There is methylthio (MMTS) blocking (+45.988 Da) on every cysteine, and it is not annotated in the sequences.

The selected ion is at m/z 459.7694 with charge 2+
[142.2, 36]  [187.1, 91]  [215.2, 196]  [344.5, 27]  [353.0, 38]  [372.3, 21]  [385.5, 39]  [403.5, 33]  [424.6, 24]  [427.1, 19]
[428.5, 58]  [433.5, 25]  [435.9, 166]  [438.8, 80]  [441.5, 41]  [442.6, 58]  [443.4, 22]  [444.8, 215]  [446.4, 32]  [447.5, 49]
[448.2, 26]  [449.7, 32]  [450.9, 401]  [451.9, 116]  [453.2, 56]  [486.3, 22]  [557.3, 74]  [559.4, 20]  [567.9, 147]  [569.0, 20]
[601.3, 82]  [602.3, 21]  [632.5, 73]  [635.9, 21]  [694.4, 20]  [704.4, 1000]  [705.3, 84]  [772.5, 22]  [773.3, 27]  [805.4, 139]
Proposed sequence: ITFEPALK
Confidence: 98%
Other candidates: n/a
Modifications: none | Elemental formula: C44H71N9O12 | Calculated mass: 917.5222 Da | Intensity explained: 55% | Measured neutral mass: 917.524 Da
Identified fragments: {"a2": 187.1, "b2": 215.2, "precursor-H2O++": 450.9, "y5": 557.3, "y6": 704.4, "y6 isotope": 705.3, "b7": 772.5, "y7": 805.4}

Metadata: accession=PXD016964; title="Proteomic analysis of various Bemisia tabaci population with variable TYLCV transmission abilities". Sample from Bemisia tabaci. Sample details: material: whole adult insects; medium: cotton seedlings. The protease here was trypsin. MS used: LTQ Orbitrap Velos. Fragment masses are of low resolution, good to about 0.5 m/z.